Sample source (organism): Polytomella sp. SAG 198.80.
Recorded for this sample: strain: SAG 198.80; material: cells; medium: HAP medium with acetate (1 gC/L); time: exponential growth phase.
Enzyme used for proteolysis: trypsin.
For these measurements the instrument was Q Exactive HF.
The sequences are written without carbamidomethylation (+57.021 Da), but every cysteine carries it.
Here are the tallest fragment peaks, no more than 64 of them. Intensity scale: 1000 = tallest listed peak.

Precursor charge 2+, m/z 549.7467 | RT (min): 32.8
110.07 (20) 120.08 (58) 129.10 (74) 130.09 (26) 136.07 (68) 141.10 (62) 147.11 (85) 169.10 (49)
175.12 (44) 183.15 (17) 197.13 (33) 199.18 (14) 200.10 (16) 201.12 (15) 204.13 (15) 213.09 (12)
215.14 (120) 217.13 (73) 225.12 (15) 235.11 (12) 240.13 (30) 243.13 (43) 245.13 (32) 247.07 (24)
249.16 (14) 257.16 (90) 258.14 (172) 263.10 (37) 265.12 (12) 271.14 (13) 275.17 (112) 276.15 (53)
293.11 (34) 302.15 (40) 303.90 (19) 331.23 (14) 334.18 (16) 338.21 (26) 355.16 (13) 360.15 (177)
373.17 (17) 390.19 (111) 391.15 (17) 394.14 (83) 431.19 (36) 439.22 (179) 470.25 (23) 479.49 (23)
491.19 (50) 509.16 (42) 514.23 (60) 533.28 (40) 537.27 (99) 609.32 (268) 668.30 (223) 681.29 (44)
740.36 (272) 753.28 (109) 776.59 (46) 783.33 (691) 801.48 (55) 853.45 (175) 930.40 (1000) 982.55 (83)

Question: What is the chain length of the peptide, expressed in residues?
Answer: Length: 9 residues.

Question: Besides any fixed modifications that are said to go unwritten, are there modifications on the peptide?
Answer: Modifications to report: none.

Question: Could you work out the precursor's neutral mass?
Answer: 1097.479 Da, found by subtracting 1.00728 from the m/z and multiplying the difference by 2.

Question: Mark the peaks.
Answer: 275.17 = y2; 390.19 = y3; 537.27 = y4; 668.30 = y5; 783.33 = y6; 930.40 = y7; 514.23 = y8^2; 169.10 = b2; 431.19 = b4; 129.10 = y1-18; 130.09 = y1-17; 257.16 = y2-18; 258.14 = y2-17; 373.17 = y3-17; 141.10 = a2; 217.13 = internal PF-28; 235.11 = internal FD-28; 245.13 = internal PF; 247.07 = internal DM; 263.10 = internal FD; 360.15 = internal PFD; 394.14 = internal FDM; 491.19 = internal PFDM; 753.28 = internal PFDMFD; 120.08 = immonium F

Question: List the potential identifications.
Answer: APFDMFDQK (confident)

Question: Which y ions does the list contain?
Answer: y2, y3, y4, y5, y6, y7 and y8.